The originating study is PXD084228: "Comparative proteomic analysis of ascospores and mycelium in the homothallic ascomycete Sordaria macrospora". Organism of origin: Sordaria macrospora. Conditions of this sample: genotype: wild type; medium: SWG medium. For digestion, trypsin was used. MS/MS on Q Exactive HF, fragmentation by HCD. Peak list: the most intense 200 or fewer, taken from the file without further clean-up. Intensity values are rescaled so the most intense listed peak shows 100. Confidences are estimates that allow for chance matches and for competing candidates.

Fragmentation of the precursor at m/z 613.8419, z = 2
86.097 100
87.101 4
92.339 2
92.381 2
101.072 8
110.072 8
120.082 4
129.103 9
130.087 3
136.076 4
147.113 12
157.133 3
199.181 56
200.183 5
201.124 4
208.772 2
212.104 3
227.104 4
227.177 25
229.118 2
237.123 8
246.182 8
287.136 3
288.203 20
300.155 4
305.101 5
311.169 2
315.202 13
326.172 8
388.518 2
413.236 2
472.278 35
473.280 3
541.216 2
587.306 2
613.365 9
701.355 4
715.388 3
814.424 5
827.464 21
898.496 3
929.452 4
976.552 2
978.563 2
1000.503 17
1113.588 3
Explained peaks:
immonium L/I: 86.10
immonium L/I M+1: 87.10
y1-H2O: 129.10
y1-NH3: 130.09
y1: 147.11
a2: 199.18
a2 M+1: 200.18
int(DI-CO): 201.12
int(PE): 227.10
b2: 227.18
int(DI): 229.12
y2: 246.18
int(LAD): 300.16
int(PEV): 326.17
b4: 413.24
y4: 472.28
y4 M+1: 473.28
y5: 587.31
y6: 701.36
y7: 814.42
y8: 929.45
y9: 1000.50
y10: 1113.59
Peptide call: ILADINDPEVK - 0.90
Modified residues: none
Monoisotopic mass: 1225.6554 Da
Mass error: +11.3 ppm
Share of listed intensity explained: 71%
Bond coverage: 9 of 10
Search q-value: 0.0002
Protein match: Large ribosomal subunit protein mL38 (SMACR_07044, A0A8S8ZZZ6)
Position in protein: 173-183
Measured neutral mass: 1225.669 Da